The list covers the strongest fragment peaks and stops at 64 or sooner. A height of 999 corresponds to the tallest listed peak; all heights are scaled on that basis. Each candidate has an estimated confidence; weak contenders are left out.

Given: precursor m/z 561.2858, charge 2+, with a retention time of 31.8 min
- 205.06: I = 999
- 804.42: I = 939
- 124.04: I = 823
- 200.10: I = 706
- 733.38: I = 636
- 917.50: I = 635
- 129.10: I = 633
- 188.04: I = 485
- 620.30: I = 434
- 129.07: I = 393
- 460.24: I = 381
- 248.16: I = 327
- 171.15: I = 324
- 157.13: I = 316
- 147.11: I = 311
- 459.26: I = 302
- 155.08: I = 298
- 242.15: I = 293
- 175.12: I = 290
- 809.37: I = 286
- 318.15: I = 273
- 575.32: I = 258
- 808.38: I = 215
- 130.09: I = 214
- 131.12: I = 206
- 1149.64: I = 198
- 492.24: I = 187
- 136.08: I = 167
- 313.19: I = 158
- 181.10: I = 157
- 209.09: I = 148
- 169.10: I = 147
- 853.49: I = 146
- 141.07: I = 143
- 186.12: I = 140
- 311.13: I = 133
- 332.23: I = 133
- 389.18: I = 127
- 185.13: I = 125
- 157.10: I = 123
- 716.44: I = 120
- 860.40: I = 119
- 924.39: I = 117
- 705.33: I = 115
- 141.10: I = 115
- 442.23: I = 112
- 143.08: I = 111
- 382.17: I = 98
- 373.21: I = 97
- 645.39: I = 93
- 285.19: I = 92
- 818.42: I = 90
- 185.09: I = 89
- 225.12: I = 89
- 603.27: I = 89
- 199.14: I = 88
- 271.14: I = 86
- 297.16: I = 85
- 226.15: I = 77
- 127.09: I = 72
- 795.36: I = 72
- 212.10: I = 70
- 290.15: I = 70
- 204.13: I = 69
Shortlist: {"GM[Oxidation]IAIQTSER": 0.99}
Mods: oxidation on M2
Precursor error: +2.1 ppm
Matched intensity: 34%
Bonds covered: 6 of 9
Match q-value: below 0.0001
Protein match: DNA gyrase subunit A (gyrA, Q1LQH7)
Position in protein: 793-802
Taxon: Cupriavidus metallidurans
Residues whose order the peaks leave open: G1-M2, T7-E9
Peak annotations: 141.07 is b2-CH4SO | 175.12 is y1 | 205.06 is b2 | 290.15 is a3 | 313.19 is internal AIQ | 318.15 is b3 | 389.18 is b4 | 459.26 is y8++ | 492.24 is y4 | 603.27 is y5-NH3 | 620.30 is y5 | 733.38 is y6 | 804.42 is y7 | 917.50 is y8

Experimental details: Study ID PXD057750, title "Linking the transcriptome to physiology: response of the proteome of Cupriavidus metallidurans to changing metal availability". Source organism: Cupriavidus metallidurans CH34. Protein digestion was performed with trypsin. The spectra come from Orbitrap Exploris 480, and fragmentation was by HCD.